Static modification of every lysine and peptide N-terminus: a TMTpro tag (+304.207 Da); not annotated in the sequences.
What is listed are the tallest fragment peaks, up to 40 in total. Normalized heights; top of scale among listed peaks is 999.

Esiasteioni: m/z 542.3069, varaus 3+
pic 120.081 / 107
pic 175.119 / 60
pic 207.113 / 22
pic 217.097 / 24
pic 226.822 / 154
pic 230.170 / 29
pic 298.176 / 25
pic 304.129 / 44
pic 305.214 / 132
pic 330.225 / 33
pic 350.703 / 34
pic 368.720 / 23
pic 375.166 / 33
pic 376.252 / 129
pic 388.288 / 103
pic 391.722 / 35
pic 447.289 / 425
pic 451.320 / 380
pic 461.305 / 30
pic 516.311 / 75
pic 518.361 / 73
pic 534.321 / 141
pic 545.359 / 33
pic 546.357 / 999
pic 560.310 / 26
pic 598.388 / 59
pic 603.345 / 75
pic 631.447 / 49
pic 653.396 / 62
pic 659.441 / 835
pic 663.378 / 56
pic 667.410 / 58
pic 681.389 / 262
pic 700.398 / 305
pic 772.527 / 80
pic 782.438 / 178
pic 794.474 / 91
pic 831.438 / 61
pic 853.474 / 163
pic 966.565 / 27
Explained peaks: 175.119 y1; 516.311 y4; 603.345 y5; 700.398 y6; 350.703 y6²⁺; 831.438 y7; 376.252 b1; 447.289 b2; 534.321 b3; 681.389 b4; 794.474 b5; 663.378 b4-H2O; 653.396 a4; 298.176 int(PSI); 120.081 imm(F); 305.214 cleaved tag
Interpretation: AASFIMPSIIDR (prob. 0.99)
Precursor mass error: +0.6 ppm
Precursor neutral mass: 1623.899 Da
Order taken from the database: I9-D11

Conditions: Cleavage enzyme: trypsin. The instrument in this experiment was Orbitrap Fusion Lumos.